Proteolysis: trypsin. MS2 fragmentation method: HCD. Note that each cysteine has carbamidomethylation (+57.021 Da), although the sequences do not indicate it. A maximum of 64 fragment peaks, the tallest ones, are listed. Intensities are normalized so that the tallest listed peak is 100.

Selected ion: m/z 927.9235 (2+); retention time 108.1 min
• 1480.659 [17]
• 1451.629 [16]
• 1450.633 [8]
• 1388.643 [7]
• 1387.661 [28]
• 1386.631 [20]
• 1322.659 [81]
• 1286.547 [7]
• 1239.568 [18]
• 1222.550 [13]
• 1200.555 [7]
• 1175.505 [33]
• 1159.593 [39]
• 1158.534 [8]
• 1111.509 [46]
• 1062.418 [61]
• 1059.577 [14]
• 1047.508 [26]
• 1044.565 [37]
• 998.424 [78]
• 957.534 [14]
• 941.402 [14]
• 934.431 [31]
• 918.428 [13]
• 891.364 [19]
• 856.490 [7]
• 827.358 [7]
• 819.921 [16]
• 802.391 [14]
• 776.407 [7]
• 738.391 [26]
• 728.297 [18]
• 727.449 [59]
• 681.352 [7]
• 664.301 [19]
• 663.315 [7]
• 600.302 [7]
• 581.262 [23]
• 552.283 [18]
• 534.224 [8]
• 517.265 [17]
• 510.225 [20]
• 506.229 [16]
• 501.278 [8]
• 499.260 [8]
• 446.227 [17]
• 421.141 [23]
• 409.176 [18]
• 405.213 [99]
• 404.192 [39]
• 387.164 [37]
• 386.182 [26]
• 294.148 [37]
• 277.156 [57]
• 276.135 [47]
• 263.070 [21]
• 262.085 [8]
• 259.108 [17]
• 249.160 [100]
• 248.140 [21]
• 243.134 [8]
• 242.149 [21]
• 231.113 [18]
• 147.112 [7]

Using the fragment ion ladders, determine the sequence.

The neutral mass is 1853.832 Da for the 2+ precursor at m/z 927.9235.

y series read C-terminus first; origin at water plus a proton (19.018):
y1 147.112: +128.094 = K
y2 294.148: +147.036 = M(+15.99)
y3 409.176: +115.028 = D
y4 510.225: +101.049 = T
y5 581.262: +71.037 = A
y6 728.297: +147.035 = M(+15.99)
y7 891.364: +163.067 = Y
y9 1062.418: +171.054 = perhaps G + N (order unknown)
y10 1175.505: +113.087 = L/I
y12 1450.633: +275.128 = perhaps F + Q, or K + M(+15.99) (order unknown)
Whole peptide (MH+) minus the last y ion: 404.21 = a stretch that the mass alone does not identify

For the b series, read from the N-terminus and start from a proton (1.007):
b2 277.156: +276.149 = perhaps L/I + Y (order unknown)
b3 405.213: +128.057 = Q
b4 552.283: +147.070 = F

From b 552.283, y 1175.505 and the neutral mass: 128.06 = Q

These singly charged ions give only part of the sequence: [276.149]QFQL[171.054]YM(+15.99)ATDM(+15.99)K. L = Leu or Ile.

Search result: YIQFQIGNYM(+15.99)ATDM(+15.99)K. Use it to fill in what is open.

YI weighs 276.147, for the gap of 276.149.
GN weighs 171.064, for the gap of 171.054.
The whole peptide comes to 1853.833 Da, against 1853.832 measured.

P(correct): 99%
Assigned peaks: [(147.112, "y1"), (249.160, "a2"), (277.156, "b2"), (294.148, "y2"), (404.192, "int QFQ"), (405.213, "b3"), (409.176, "y3"), (446.227, "y4-64"), (510.225, "y4"), (517.265, "y5-64"), (552.283, "b4"), (581.262, "y5"), (663.315, "b5-17"), (664.301, "y6-64"), (728.297, "y6"), (776.407, "b6-17"), (827.358, "y7-64"), (891.364, "y7"), (941.402, "y8-64"), (998.424, "y9-64"), (1062.418, "y9"), (1111.509, "y10-64"), (1175.505, "y10"), (1239.568, "y11-64"), (1286.547, "y11-17"), (1386.631, "y12-64"), (1450.633, "y12")]